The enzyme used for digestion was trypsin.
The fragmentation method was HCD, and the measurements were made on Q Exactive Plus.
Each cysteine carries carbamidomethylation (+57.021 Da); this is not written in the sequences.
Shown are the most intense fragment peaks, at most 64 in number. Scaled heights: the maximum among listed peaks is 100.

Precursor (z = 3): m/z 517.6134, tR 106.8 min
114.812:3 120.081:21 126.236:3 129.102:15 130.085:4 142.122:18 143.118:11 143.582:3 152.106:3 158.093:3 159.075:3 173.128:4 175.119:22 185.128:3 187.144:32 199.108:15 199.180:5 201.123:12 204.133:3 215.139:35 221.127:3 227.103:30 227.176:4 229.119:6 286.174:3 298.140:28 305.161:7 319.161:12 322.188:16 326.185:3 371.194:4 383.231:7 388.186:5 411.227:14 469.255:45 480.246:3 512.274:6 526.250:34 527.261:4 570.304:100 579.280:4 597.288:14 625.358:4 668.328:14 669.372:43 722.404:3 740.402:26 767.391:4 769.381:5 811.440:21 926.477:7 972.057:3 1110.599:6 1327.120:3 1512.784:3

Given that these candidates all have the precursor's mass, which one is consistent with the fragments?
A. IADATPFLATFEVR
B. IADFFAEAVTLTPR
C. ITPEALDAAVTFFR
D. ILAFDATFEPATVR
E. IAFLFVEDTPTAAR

Answer: C

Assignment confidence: very high
Interpreted peaks:
120.081	imm. F
158.093	y1-17
173.128	internal VT-28
175.119	y1
185.128	internal AL
187.144	a2
199.108	internal TP
201.123	internal VT
215.139	b2
227.103	internal PE
229.119	internal LD
298.140	internal PEA
305.161	y2-17
322.188	y2
326.185	y5-18^2
371.194	internal ALDA
411.227	internal PEAL
469.255	y3
512.274	b5
526.250	internal PEALD
570.304	y4
597.288	internal PEALDA
625.358	b6
669.372	y5
722.404	y6-18
740.402	y6
811.440	y7
926.477	y8
1110.599	y10